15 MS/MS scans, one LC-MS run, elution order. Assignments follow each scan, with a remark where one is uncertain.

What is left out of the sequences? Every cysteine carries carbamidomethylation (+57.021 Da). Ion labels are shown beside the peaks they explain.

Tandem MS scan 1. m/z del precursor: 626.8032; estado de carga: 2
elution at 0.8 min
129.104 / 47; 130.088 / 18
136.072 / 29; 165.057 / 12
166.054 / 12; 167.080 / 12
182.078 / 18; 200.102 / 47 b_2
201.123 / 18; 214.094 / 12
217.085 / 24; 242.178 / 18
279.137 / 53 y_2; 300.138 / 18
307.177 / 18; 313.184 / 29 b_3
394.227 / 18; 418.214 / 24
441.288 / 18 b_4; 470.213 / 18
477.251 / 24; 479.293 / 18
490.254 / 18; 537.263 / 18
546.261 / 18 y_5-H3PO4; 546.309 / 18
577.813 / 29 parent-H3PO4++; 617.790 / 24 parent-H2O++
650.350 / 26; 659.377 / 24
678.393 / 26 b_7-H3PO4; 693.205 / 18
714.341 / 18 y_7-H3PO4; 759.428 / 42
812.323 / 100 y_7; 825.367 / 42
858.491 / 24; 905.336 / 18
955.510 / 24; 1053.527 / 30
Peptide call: AQLKPAS[Phospho]PTM[Oxidation]L - 0.98
Formula: C51H90N13O19PS

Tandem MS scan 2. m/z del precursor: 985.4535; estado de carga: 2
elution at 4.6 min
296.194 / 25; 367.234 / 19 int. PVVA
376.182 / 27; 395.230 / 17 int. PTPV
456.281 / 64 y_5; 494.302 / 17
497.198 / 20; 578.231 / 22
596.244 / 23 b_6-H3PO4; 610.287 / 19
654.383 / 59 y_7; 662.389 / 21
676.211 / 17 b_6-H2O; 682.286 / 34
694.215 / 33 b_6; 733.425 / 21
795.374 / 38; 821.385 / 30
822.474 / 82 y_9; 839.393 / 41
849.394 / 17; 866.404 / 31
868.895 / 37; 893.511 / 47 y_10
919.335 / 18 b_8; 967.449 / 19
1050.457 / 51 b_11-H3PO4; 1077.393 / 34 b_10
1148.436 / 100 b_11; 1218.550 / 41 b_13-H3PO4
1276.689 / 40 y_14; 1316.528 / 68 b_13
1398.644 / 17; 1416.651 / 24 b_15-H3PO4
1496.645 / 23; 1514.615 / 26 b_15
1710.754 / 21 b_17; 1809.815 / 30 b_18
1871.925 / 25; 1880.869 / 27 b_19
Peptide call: NSS[Phospho]HSTPQSAAPAPTPVVAA - 0.40; alternatively NS[Phospho]SHSTPQSAAPAPTPVVAA - 0.35; alternatively NSSHST[Phospho]PQSAAPAPTPVVAA - 0.05; alternatively NSSHS[Phospho]TPQSAAPAPTPVVAA - 0.05

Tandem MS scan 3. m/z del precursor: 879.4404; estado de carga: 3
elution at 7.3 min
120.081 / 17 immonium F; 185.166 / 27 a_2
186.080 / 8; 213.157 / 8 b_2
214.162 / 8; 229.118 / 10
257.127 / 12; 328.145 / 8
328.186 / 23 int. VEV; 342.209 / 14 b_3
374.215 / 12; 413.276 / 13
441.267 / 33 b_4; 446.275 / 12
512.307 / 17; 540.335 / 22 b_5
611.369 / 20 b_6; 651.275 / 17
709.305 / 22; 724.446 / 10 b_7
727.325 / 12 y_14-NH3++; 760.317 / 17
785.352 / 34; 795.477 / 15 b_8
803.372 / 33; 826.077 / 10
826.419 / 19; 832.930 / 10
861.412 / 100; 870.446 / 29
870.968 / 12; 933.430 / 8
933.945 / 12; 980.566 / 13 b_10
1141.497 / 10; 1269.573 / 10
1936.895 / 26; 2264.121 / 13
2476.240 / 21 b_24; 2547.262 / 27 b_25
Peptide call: LVEVVAIANAVSGNKDEEYFAANAAA - 0.90
Formula: C116H182N30O40

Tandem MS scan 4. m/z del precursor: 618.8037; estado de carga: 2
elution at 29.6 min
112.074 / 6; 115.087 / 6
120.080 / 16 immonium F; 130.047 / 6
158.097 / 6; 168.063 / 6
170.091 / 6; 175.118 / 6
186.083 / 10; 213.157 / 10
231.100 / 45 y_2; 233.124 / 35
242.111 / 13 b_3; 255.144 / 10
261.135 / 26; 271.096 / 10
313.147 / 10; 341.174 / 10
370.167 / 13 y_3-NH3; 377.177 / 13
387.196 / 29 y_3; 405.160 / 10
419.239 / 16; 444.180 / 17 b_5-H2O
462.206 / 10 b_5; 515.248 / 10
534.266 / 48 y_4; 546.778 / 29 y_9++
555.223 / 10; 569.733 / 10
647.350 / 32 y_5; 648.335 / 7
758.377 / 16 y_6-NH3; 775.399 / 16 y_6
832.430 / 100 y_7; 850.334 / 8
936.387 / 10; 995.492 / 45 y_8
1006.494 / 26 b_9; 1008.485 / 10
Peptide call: SGPYGQIFRPD - 0.99
Formula: C56H81N15O17

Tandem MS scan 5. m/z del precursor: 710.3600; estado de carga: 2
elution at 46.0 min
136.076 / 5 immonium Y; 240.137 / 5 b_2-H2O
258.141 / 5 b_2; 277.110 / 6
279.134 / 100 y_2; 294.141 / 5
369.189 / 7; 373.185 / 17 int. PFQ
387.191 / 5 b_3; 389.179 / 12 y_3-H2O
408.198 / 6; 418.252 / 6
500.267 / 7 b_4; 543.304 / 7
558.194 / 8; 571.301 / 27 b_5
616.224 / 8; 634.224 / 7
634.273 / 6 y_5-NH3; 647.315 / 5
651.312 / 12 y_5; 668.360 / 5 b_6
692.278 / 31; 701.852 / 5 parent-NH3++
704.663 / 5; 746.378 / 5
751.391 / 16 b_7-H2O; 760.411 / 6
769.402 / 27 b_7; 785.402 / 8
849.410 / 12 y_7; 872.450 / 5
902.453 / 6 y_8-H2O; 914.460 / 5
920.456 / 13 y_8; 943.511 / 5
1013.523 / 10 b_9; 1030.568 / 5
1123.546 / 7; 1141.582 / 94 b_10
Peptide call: KEEIAPTPFQPY - 0.99
Formula: C67H98N14O20

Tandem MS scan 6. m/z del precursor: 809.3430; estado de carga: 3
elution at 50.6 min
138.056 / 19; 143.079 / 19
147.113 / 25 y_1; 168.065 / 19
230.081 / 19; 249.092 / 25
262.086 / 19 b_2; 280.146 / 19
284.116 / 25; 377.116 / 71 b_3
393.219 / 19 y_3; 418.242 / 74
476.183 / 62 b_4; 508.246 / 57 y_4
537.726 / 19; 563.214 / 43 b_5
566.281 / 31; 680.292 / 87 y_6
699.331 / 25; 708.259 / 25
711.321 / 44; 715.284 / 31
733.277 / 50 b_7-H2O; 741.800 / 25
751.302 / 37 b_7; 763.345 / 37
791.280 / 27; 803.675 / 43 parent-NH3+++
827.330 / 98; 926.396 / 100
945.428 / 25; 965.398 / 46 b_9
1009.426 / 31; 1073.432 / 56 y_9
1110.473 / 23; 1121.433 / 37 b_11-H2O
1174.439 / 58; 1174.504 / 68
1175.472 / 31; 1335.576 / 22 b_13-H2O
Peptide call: CTDVSSTVDSSLTMVM[Dioxidation]GDDM[Oxidation]VK - 0.30; alternatively CTDVSSTVDSSLTM[Oxidation]VMGDDM[Dioxidation]VK - 0.05; alternatively anything else - 0.65

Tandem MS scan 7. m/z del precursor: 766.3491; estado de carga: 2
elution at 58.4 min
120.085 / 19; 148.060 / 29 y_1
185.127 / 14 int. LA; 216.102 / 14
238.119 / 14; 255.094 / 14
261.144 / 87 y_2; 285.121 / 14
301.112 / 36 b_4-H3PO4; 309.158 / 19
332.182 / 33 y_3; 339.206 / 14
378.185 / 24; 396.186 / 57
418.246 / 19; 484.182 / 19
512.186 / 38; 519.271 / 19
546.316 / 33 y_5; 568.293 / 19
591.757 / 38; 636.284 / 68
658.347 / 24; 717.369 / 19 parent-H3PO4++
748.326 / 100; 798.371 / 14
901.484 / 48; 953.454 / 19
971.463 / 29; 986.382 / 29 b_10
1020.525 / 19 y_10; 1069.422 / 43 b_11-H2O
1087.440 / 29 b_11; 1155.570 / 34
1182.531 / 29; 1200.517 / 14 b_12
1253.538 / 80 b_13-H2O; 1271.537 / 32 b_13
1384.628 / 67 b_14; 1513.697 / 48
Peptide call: SSS[Phospho]GLSSQTATLALE - 0.30; alternatively SS[Phospho]SGLSSQTATLALE - 0.15; alternatively S[Phospho]SSGLSSQTATLALE - 0.10; alternatively SSSGLSS[Phospho]QTATLALE - 0.05; alternatively anything else - 0.40

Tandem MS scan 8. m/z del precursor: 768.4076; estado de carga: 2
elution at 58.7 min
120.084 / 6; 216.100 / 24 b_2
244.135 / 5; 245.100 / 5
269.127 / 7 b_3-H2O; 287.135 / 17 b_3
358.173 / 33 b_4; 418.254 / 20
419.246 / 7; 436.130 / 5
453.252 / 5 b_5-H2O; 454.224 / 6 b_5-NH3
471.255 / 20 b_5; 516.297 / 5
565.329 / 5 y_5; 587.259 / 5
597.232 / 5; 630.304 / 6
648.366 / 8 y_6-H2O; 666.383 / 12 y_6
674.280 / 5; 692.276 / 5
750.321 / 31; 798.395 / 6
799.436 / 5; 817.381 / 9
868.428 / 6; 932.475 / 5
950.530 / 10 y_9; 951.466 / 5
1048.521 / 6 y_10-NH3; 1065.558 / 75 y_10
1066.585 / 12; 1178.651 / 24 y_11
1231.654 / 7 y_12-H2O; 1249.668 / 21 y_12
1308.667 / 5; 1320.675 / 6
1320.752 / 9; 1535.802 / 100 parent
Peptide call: NTAALN[Deamidated]GNITFSIAK - 0.95
Formula: C67H110N18O23

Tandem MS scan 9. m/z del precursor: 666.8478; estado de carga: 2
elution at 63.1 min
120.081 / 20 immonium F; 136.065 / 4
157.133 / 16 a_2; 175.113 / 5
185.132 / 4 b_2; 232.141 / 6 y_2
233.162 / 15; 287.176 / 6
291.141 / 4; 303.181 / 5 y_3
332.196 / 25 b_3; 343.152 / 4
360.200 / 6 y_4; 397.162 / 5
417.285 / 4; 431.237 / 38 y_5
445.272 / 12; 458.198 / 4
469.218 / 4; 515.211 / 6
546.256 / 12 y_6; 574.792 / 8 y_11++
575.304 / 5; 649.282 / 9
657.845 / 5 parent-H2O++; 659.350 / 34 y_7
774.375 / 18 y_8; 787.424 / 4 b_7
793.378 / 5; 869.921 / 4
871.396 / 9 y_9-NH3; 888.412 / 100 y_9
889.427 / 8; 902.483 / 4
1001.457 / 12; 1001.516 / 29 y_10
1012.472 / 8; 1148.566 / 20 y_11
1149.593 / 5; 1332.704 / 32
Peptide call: ALFINDLDAGAGR - 0.99
Formula: C58H93N17O19

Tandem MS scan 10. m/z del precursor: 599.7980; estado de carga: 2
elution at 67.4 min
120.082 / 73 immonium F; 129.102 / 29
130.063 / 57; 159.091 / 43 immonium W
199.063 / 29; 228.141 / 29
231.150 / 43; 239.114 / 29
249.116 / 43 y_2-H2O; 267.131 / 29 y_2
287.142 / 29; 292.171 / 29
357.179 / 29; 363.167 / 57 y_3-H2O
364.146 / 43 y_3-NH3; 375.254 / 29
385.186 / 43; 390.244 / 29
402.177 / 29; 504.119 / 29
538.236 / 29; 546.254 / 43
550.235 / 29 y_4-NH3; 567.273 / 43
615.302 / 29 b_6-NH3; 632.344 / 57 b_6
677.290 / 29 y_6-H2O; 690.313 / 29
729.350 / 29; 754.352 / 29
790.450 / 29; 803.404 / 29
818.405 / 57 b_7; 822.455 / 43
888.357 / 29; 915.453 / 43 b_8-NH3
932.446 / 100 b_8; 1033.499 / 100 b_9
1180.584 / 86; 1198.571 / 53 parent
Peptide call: KFVEGAWNTF - 0.70; alternatively anything else - 0.30

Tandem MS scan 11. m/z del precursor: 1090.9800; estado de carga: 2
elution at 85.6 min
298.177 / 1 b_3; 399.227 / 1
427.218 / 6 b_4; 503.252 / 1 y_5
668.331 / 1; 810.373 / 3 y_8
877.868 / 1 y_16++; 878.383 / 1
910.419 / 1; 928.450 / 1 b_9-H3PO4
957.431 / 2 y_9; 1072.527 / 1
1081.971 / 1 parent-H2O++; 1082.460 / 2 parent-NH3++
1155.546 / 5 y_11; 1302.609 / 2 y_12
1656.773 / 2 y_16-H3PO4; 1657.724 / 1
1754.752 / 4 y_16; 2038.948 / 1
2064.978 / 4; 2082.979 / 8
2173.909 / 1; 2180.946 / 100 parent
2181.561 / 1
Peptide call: PSLEPSTS[Phospho]FPTFGSYAGNNK - 0.40; alternatively PSLEPS[Phospho]TSFPTFGSYAGNNK - 0.35; alternatively PSLEPST[Phospho]SFPTFGSYAGNNK - 0.15

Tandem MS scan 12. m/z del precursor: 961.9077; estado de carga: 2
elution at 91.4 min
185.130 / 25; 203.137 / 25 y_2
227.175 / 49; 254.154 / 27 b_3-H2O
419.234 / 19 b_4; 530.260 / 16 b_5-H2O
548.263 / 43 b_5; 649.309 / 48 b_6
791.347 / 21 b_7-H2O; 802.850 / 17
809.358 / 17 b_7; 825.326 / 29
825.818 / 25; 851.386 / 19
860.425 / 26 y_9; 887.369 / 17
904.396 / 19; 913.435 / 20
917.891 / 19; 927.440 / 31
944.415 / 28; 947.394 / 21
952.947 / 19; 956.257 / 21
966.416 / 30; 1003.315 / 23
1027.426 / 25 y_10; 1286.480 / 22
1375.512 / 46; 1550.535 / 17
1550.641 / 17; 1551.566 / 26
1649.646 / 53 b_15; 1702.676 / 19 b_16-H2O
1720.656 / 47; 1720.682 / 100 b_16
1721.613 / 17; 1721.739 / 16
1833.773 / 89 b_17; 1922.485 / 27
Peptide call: ASLFETCSS[Phospho]PSSTDVALA - 0.90; alternatively ASLFETCS[Phospho]SPSSTDVALA - 0.05
Formula: C77H124N19O34PS

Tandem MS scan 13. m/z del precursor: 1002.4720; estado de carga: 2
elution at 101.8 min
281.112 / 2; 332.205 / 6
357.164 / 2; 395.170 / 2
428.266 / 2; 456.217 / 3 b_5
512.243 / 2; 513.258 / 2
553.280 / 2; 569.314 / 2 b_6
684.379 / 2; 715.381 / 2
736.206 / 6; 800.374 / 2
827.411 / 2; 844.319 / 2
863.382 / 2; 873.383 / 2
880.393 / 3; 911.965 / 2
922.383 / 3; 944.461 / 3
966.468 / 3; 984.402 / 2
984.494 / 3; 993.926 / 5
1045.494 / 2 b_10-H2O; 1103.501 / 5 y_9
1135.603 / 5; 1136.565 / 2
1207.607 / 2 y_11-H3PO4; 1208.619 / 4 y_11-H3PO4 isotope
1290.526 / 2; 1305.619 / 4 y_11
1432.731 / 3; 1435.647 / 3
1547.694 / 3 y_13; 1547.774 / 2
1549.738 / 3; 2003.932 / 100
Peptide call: NANGVIETTYDTLSS[Phospho]LPK at M+1 - 0.20; alternatively NANGVIETTYDTLS[Phospho]SLPK at M+1 - 0.15; alternatively NANGVIETTYDT[Phospho]LSSLPK at M+1 - 0.10; alternatively anything else - 0.55

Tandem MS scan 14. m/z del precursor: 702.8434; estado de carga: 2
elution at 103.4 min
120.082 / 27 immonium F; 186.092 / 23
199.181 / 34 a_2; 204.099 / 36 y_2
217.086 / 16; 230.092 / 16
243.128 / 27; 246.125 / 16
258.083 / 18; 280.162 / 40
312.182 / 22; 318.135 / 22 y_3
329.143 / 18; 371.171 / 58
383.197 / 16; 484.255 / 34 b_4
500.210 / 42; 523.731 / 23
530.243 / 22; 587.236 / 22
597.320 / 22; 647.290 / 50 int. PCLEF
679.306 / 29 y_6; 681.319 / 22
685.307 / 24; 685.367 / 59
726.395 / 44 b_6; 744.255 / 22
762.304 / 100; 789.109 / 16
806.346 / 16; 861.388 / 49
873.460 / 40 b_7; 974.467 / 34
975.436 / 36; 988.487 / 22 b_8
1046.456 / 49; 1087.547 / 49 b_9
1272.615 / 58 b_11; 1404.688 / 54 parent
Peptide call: LIPCLEFDVNAN - 0.99
Formula: C62H97N15O20S

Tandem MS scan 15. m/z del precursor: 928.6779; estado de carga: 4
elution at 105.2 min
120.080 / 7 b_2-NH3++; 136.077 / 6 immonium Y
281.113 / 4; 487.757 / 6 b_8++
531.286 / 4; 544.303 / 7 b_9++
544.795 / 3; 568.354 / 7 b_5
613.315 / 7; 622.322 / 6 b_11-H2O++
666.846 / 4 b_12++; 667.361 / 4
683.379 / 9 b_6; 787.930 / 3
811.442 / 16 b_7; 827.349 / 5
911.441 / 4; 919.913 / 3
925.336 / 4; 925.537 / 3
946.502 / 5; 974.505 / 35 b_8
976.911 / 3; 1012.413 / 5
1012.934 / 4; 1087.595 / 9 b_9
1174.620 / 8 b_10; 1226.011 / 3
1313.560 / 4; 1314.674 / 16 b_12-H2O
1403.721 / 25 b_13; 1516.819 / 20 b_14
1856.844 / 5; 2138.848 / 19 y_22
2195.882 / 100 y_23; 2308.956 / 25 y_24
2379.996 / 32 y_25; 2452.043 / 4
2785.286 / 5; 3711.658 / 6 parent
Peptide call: RVQLADQYLSSAALGDANADAISQGTFYGGGQAAASE with a calcium ion in place of two protons (+37.947 Da) (unlocalised) - 0.40; alternatively anything else - 0.60

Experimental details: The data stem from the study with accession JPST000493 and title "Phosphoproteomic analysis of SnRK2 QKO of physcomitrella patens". The study looks for phosphoproteins that act downstream of SnRK2 protein kinases in abscisic acid (ABA) signalling in the moss Physcomitrella patens. Phosphoproteomes of a SnRK2 quadruple knockout mutant were measured by label-free LC-MS/MS, presumably alongside wild type. Phosphopeptide analysis by LC-MS/MS on a TripleTOF 5600; identification with Mascot and label-free quantification with Skyline. Sample details: organism: Physcomitrella patens. The digestion used trypsin. Note that the instrument was TripleTOF 5600.